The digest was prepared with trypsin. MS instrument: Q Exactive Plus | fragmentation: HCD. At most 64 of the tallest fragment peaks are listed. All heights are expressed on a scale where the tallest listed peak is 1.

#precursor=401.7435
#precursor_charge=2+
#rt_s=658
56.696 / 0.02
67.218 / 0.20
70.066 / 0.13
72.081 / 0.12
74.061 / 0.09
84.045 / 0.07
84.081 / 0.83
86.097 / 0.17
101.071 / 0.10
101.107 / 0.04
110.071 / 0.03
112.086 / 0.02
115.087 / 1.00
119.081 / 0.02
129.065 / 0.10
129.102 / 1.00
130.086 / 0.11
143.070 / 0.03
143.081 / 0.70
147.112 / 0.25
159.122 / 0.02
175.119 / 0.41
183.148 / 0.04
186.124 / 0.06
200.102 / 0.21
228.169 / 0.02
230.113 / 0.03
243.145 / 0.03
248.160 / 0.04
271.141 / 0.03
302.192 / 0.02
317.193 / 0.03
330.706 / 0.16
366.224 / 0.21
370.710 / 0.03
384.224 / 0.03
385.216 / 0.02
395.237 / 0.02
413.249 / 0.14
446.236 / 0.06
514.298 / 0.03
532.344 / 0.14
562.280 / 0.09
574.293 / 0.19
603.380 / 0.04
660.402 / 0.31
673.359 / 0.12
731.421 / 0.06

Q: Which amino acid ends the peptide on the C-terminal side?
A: Lysine (K)

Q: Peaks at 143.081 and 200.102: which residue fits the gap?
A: The separation is 57.021, consistent with glycine (G) at residue mass 57.021.

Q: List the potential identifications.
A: AAGAGKVTK
Estimated probability: 0.99

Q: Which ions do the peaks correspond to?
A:
147.112,y1
248.160,y2
532.344,y5
603.380,y6
302.192,y6^2+
660.402,y7
330.706,y7^2+
366.224,y8^2+
143.081,b2
200.102,b3
271.141,b4
129.102,y1-H2O
130.086,y1-NH3
115.087,a2
243.145,a4
101.071,int(AG-CO)
129.065,int(AG)
186.124,int(GK)
228.169,int(KV)
72.081,imm V
74.061,imm T
84.081,imm K-NH3
101.107,imm K